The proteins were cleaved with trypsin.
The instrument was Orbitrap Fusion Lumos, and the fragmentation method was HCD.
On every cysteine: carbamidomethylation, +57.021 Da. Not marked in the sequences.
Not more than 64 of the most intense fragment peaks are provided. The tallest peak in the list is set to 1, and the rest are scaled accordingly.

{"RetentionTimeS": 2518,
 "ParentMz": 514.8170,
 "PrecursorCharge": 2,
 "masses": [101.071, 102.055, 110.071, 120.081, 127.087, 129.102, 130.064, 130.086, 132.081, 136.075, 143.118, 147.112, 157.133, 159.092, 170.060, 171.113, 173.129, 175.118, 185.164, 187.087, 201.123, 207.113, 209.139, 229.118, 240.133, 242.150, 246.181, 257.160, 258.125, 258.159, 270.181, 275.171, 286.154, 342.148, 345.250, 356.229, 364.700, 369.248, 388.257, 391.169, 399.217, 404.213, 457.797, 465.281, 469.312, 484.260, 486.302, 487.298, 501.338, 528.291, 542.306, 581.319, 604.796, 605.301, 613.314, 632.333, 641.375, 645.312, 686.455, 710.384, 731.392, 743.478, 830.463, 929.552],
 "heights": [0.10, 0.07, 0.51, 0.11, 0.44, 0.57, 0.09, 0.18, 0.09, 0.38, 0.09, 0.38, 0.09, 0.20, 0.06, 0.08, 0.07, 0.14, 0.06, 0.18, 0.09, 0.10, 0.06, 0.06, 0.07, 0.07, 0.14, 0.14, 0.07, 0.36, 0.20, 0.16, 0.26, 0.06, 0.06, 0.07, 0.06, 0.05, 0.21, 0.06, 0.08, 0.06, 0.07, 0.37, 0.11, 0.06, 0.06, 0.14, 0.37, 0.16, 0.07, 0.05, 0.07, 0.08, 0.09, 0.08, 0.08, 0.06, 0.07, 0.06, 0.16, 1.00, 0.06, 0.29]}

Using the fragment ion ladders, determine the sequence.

Given a precursor m/z of 514.8170 and a charge of 2+, the neutral mass equals 1027.619 Da.

y ions in order from the C-terminus, measured from water plus a proton (19.018):
y1 147.112: +128.094 = K
y2 275.171: +128.059 = Q
y3 388.257: +113.086 = L/I
y4 501.338: +113.081 = L/I
y(n) 743.478: +242.140 = a gap that fits E + L/I, or K + N (order open)
y(n) 929.552: +186.074 = W
From the last y ion up to MH+: 99.07 = V

b series, read from the N-terminus, starting from a proton (1.007):
b2 286.154: +285.147 = a gap that fits E + R, or V + W (order open)
b(n) 528.291: +242.137 = a gap that fits E + L/I, or K + N (order open)
b(n) 641.375: +113.084 = L/I
Last b -> MH+ - H2O (whole peptide): 369.24 = a gap of unknown composition

Combined: VW[gap 242.137]LLQK. These steps give only the mass of each gap. Mass does not tell L from I, so L stands for either.

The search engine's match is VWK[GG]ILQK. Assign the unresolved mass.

K[GG] weighs 242.138, for the gap of 242.137.
The whole peptide comes to 1027.618 Da, against 1027.619 measured.

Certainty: 99%
Annotated peaks: 101.071 is imm Q | 129.102 is y1-H2O | 130.086 is y1-NH3 | 147.112 is y1 | 159.092 is imm W | 242.150 is internal LQ | 257.160 is y2-H2O | 258.159 is a2 | 275.171 is y2 | 286.154 is b2 | 356.229 is internal K[GG]I | 388.257 is y3 | 465.281 is y6++ | 469.312 is internal K[GG]IL | 501.338 is y4 | 528.291 is b3 | 542.306 is internal WK[GG]I | 641.375 is b4 | 743.478 is y5 | 929.552 is y6